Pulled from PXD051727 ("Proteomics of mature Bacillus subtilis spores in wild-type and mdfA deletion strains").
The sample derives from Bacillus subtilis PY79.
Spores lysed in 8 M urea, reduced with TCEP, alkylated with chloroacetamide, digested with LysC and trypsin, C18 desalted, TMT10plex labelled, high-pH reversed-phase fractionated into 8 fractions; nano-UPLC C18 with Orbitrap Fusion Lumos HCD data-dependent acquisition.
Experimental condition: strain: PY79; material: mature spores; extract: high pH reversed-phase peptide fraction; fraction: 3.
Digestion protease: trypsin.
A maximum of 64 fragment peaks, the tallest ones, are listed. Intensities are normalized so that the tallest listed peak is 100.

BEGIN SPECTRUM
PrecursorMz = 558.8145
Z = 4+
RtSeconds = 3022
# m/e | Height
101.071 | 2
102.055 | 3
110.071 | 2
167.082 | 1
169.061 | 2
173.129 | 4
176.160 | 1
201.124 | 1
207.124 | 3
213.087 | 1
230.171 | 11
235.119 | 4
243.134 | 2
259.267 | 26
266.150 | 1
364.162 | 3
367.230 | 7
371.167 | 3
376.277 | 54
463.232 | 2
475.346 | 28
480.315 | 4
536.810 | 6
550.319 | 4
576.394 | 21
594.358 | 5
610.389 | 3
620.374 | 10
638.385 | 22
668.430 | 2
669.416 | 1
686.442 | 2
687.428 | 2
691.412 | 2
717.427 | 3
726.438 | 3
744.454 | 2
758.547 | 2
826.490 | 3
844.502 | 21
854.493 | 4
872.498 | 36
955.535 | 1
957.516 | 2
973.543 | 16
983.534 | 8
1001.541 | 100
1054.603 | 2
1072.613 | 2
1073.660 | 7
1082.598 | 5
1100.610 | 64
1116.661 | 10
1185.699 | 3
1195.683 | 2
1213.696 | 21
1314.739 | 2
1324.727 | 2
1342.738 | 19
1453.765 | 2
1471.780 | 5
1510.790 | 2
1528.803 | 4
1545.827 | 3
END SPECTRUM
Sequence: [+229.1629]-HIGTPHEVLEEGQTVK[+229.1629], probability 99%
Precursor mass error: -1.2 ppm; Taxon: Bacillus subtilis; Order not shown by the fragments: G3-T4, P5-H6
Ion assignments: Q immonium 101.071, E immonium 102.055, H immonium 110.071, int TV-CO 173.129, int TV 201.124, int PH-CO 207.124, tag ion 230.171, int PH 235.119, int LE 243.134, int PHE 364.162, b1+ 367.230, y1+ 376.277, int PHEV 463.232, y2+ 475.346, b2+ 480.315, y3+ 576.394, a4+ 610.389, b4-H2O+ 620.374, b4+ 638.385, y4-H2O+ 686.442, y4-NH3+ 687.428, b5-H2O+ 717.427, y5-NH3+ 744.454, a6+ 844.502, b6-H2O+ 854.493, b6+ 872.498, a7+ 973.543, b7-H2O+ 983.534, b7+ 1001.541, a8+ 1072.613, b8-H2O+ 1082.598, b8+ 1100.610, a9+ 1185.699, b9-H2O+ 1195.683, b9+ 1213.696, a10+ 1314.739, b10-H2O+ 1324.727, b10+ 1342.738, b11-H2O+ 1453.765, b11+ 1471.780, b12-H2O+ 1510.790, b12+ 1528.803